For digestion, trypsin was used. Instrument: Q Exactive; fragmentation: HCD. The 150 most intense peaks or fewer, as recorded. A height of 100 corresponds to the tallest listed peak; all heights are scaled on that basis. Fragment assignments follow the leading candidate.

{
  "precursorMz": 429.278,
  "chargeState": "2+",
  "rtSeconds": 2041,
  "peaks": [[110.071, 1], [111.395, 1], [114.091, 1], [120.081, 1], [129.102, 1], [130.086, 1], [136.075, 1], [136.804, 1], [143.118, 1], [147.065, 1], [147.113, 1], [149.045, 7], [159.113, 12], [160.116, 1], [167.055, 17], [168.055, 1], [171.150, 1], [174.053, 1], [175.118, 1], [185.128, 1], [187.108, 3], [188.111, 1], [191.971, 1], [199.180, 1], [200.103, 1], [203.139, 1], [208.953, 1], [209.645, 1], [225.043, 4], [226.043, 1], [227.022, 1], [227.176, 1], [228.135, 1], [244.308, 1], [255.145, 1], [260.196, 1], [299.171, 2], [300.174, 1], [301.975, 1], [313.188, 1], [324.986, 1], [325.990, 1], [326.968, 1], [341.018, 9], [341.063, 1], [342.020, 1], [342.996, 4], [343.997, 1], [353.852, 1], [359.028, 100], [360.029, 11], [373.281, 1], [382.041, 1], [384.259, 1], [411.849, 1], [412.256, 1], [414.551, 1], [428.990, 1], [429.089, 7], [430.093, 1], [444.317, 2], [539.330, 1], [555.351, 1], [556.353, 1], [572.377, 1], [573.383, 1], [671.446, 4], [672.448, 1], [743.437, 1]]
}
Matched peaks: 147.113 (y1), 260.196 (y2), 373.281 (y3), 444.317 (y4), 572.377 (y5), 671.446 (y6), 187.108 (b2), 129.102 (y1-H2O), 130.086 (y1-NH3), 555.351 (y5-NH3), 159.113 (a2), 160.116 (a2 iso1), 188.111 (b2 iso1), 556.353 (y5-NH3 iso1), 573.383 (y5 iso1), 672.448 (y6 iso1)
Assignment: SVVQAILK
How sure: 0.90
Could also be: n/a
Mods: none | Chemical formula: C39H72N10O11 | Monoisotopic mass: 856.5382 Da | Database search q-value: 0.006 | Precursor neutral mass: 856.541 Da | Residues the ladder does not order: S1-V2